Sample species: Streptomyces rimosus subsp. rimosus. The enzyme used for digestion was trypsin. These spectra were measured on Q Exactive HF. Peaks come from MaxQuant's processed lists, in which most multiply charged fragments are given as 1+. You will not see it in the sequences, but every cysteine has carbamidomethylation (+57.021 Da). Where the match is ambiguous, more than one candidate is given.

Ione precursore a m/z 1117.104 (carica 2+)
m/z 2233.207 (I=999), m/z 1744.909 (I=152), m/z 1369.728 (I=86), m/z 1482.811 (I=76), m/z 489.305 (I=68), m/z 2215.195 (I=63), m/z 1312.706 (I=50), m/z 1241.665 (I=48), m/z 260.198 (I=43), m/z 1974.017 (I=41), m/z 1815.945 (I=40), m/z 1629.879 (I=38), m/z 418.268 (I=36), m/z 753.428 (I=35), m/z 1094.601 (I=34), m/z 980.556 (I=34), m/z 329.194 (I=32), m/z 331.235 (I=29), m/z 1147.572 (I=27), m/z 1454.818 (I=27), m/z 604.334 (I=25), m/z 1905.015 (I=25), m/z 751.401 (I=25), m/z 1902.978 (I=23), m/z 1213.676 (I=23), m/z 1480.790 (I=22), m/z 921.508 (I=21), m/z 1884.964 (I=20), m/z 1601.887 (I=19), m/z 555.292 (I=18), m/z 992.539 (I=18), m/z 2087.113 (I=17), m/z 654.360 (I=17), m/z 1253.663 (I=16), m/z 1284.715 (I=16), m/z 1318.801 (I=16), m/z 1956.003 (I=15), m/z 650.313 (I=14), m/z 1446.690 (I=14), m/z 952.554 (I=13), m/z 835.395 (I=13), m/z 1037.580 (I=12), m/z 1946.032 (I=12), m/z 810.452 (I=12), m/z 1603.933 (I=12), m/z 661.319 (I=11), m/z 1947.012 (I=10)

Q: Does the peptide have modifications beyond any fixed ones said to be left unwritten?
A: None.

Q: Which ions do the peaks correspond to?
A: 260.20 = y2; 329.19 = b3; 331.24 = y3; 418.27 = y4; 489.31 = y5; 555.29 = b5; 604.33 = y6; 654.36 = b6; 751.40 = y7; 753.43 = b7; 810.45 = b8; 921.51 = y9; 980.56 = b10; 992.54 = y10; 1037.58 = b11; 1094.60 = b12; 1213.68 = a13; 1241.67 = b13; 1253.66 = y13; 1284.72 = a14; 1312.71 = b14; 1369.73 = b15; 1454.82 = a16; 1480.79 = y16; 1482.81 = b16; 1601.89 = a17; 1629.88 = b17; 1744.91 = b18; 1815.95 = b19; 1884.96 = b20-H2O; 1902.98 = b20; 1905.02 = y20; 1946.03 = a21; 1956.00 = b21-H2O; 1974.02 = b21; 2087.11 = b22; 2233.21 = prec

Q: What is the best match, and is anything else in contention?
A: ATRPEVVGGLGGFAGLFDASALK, 0.99

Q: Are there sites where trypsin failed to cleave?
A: No, none.